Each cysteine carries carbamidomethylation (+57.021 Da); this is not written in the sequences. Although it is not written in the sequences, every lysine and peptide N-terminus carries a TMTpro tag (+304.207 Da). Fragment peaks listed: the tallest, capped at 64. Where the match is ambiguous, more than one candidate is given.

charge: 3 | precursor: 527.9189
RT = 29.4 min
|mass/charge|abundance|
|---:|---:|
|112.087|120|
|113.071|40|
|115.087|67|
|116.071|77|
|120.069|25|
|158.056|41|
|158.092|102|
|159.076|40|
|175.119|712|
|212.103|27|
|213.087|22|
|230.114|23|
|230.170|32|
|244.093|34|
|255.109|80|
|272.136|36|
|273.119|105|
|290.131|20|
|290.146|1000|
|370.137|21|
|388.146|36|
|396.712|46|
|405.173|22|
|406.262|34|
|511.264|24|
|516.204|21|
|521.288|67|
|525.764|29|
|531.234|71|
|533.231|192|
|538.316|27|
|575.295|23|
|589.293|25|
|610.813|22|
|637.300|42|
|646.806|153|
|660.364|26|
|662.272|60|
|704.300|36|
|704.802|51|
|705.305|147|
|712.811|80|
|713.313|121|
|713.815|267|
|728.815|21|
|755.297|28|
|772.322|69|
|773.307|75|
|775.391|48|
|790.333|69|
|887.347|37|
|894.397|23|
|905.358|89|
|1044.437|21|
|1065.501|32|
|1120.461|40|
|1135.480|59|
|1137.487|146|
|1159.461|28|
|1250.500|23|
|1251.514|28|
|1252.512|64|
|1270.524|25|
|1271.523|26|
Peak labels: {"175.119": "y1 +R", "290.146": "y2 +D", "405.173": "y3 +D", "533.231": "y5 +GA", "662.272": "y6 +E", "790.333": "y7 +Q", "905.358": "y8 +D", "531.234": "y9 2+ +R", "406.262": "b1 +T", "521.288": "b2 +D", "396.712": "b4 2+ +RD", "589.293": "b8 2+", "646.806": "b9 2+ +D", "158.092": "y1-NH3", "272.136": "y2-H2O", "273.119": "y2-NH3", "388.146": "y3-NH3", "516.204": "y5-NH3", "772.322": "y7-H2O", "773.307": "y7-NH3", "887.347": "y8-H2O", "1044.437": "y9-NH3", "1159.461": "y10-NH3", "660.364": "b3-NH3", "775.391": "b4-NH3", "244.093": "internal-DQ", "112.087": "R-NH3 immonium"}
Suggested sequence: TDRDQEGADDR
Conf.: 0.99
Competing matches: none close
Modifications: only the fixed ones | Calculated monoisotopic mass: 1580.7351 Da | Precursor error: -0.2 ppm | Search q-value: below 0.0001 | Protein: RNA-binding protein 20 (RBM20, Q5T481) | Location: 831-841

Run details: The sample derives from Homo sapiens. Enzymatic digestion was performed using trypsin. Instrument used: Orbitrap Exploris 480. Fragmentation used: HCD.